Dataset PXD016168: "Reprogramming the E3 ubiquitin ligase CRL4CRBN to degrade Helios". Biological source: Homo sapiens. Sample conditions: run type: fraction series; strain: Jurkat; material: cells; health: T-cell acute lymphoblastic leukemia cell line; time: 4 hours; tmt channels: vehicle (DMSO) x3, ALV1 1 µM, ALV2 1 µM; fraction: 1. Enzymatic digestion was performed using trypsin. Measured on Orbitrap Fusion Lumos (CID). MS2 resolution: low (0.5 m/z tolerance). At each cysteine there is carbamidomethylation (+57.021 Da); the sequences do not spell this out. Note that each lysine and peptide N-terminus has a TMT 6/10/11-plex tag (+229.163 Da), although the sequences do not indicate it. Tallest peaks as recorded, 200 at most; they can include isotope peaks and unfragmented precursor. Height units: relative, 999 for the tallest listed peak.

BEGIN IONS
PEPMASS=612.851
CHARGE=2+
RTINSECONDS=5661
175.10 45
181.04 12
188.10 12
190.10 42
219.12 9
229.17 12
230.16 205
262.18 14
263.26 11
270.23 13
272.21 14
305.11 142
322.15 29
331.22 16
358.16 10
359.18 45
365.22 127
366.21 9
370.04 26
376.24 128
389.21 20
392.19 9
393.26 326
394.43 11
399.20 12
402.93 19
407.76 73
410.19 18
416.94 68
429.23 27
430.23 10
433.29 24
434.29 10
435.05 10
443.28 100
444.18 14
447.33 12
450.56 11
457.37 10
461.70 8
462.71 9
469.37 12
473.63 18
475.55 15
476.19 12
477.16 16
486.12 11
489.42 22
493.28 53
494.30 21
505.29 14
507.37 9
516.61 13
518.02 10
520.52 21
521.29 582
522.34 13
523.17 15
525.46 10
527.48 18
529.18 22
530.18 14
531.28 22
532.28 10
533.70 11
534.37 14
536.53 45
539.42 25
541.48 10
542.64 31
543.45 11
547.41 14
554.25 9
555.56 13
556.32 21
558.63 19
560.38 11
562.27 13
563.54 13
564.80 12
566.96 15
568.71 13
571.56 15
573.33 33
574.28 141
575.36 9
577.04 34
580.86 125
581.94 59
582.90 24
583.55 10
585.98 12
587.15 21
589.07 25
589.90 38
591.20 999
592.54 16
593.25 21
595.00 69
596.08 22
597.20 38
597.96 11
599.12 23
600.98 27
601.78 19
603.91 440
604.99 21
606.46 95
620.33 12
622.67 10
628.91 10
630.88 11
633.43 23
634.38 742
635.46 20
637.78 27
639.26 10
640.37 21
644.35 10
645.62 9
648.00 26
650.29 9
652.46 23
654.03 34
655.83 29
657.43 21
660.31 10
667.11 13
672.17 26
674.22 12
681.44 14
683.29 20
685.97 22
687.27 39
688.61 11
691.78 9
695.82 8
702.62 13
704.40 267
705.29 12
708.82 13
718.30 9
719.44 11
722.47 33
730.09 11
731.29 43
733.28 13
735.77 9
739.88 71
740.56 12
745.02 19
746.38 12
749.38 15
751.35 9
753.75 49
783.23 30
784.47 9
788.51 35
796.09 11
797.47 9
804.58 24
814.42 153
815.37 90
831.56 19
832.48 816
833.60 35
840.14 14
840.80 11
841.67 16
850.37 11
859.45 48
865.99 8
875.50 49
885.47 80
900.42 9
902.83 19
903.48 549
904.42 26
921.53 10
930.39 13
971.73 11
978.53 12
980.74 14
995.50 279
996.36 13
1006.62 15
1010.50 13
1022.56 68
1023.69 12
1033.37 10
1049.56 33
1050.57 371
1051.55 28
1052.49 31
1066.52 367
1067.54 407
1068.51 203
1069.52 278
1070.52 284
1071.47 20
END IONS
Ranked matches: {"YQLPTAFR": 0.99}
Modified residues: only the fixed ones; Elemental formula: C55[13C]4H90N13[15N]O14; From protein: Xaa-Arg dipeptidase (PM20D2, Q8IYS1); Location: 81-88; Protein's organism: Homo sapiens; Termini: one end was not made by the enzyme; Stretches of unproven order: P4-A6
Explained peaks:
175.10: y1 +R
322.15: y2 +F
591.20: y5 +PTA
704.40: y6 +L
832.48: y7 +Q
521.29: b2 +YQ
634.38: b3 +L
903.48: b6 +PTA
1050.57: b7 +F
305.11: y2-NH3
376.24: y3-NH3
573.33: y5-H2O
574.28: y5-NH3
885.47: b6-H2O
365.22: a1
493.28: a2
606.46: a3
875.50: a6
1022.56: a7
393.26: y3 or b1
814.42: b5-H2O or y7-H2O
603.91: p-H2O 2+
522.34: b2 M+1
575.36: y5-NH3 M+1
635.46: b3 M+1
705.29: y6 M+1
833.60: y7 M+1
904.42: b6 M+1
1051.55: b7 M+1